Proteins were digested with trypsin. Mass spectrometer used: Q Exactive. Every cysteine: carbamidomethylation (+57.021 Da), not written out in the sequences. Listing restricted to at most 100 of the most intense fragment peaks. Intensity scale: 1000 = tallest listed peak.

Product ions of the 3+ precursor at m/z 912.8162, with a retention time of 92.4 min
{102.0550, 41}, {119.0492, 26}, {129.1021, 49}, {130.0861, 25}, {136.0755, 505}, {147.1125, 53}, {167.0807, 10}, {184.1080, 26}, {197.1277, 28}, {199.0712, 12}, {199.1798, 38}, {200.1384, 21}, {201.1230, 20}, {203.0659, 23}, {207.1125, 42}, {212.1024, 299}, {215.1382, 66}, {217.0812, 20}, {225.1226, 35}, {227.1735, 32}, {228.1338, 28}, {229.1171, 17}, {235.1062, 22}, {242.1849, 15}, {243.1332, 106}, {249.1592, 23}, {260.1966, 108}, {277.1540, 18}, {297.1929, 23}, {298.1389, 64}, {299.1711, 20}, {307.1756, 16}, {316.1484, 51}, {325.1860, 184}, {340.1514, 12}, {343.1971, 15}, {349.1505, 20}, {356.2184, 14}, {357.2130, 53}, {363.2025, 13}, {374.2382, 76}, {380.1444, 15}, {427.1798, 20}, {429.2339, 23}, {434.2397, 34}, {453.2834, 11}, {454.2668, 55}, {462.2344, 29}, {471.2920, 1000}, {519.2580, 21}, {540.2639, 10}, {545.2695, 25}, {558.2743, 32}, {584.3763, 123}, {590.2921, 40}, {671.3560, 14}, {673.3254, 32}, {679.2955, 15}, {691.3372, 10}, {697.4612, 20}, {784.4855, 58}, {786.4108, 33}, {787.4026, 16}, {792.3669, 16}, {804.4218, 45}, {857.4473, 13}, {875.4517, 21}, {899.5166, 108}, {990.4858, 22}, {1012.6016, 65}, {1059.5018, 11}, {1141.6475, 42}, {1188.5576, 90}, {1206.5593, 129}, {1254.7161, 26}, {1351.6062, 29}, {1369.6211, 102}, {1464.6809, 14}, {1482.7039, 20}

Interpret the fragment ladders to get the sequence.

Precursor m/z = 912.8162, charge = 3+, neutral mass = 2735.427 Da.

y series, C-terminal residue first, counted from water plus a proton (19.018):
y1 147.1125: +128.0947 = K
y2 260.1966: +113.0841 = L/I
y3 374.2382: +114.0416 = N
y4 471.2920: +97.0538 = P
y5 584.3763: +113.0843 = L/I
y6 697.4612: +113.0849 = L/I
y7 784.4855: +87.0243 = S
y8 899.5166: +115.0311 = D
y9 1012.6016: +113.0850 = L/I
y10 1141.6475: +129.0459 = E
y11 1254.7161: +113.0686 = L/I
The gap from the last y ion to the whole peptide (MH+) is 1481.72, which corresponds to a stretch that the mass alone does not identify

b series, reading in from the N-terminus, initial value a proton (1.007):
b2 235.1062: +234.0989 = a gap (could be A + Y, or F + S, or H + P, in either order)
b? 349.1505: +114.0443 = possibly N, or G + G
b? 462.2344: +113.0839 = L/I
b? 590.2921: +128.0577 = Q
b? 691.3372: +101.0451 = T
b? 804.4218: +113.0846 = L/I
b? 875.4517: +71.0299 = A
b? 990.4858: +115.0341 = D
b? 1206.5593: +216.0735 = a gap (could be D + T, or E + S, in either order)
b? 1369.6211: +163.0618 = Y
b? 1482.7039: +113.0828 = L/I

Reading, N- to C-terminus: <234.0989><114.0443>LQTLAD<216.0735>YLLELDSLLPNLK (unresolved stretches are given as masses). Any L could be I.

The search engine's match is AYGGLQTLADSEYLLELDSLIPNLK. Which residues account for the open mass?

234.0989 Da is AY, whose residues add up to 234.100.
114.0443 Da is GG, whose residues add up to 114.043.
216.0735 Da is SE, whose residues add up to 216.075.
The whole peptide comes to 2735.427 Da, against 2735.427 measured.

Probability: 99%
Assigned peaks: 102.0550 is E immonium; 129.1021 is y1-H2O; 130.0861 is y1-NH3; 136.0755 is Y immonium; 147.1125 is y1; 184.1080 is internal-PN-CO; 197.1277 is internal-TL-H2O; 199.0712 is internal-SE-H2O; 199.1798 is internal-LL-CO; 200.1384 is internal-NL-CO; 201.1230 is internal-SL; 203.0659 is internal-DS; 207.1125 is a2; 212.1024 is internal-PN; 215.1382 is internal-TL; 217.0812 is internal-SE; 225.1226 is internal-LE-H2O; 227.1735 is internal-LL; 228.1338 is internal-NL; 229.1171 is internal-LD; 235.1062 is b2; 242.1849 is y2-H2O; 243.1332 is internal-LE; 249.1592 is internal-YL-CO; 260.1966 is y2; 277.1540 is internal-YL; 298.1389 is internal-LDS-H2O; 299.1711 is internal-GLQ; 316.1484 is internal-LDS; 325.1860 is internal-IPN; 343.1971 is internal-LQT; 349.1505 is b4; 356.2184 is internal-LLE; 357.2130 is y3-NH3; 374.2382 is y3; 380.1444 is internal-SEY; 429.2339 is internal-LDSL; 434.2397 is a5; 453.2834 is y4-H2O; 454.2668 is y4-NH3; 462.2344 is b5; 471.2920 is y4; 584.3763 is y5; 590.2921 is b6; 673.3254 is b7-H2O; 691.3372 is b7; 697.4612 is y6; 784.4855 is y7; 786.4108 is b8-H2O; 787.4026 is b8-NH3; 804.4218 is b8; 857.4473 is b9-H2O; 875.4517 is b9; 899.5166 is y8; 990.4858 is b10; 1012.6016 is y9; 1059.5018 is b11-H2O; 1141.6475 is y10; 1188.5576 is b12-H2O; 1206.5593 is b12; 1254.7161 is y11; 1351.6062 is b13-H2O; 1369.6211 is b13; 1464.6809 is b14-H2O; 1482.7039 is b14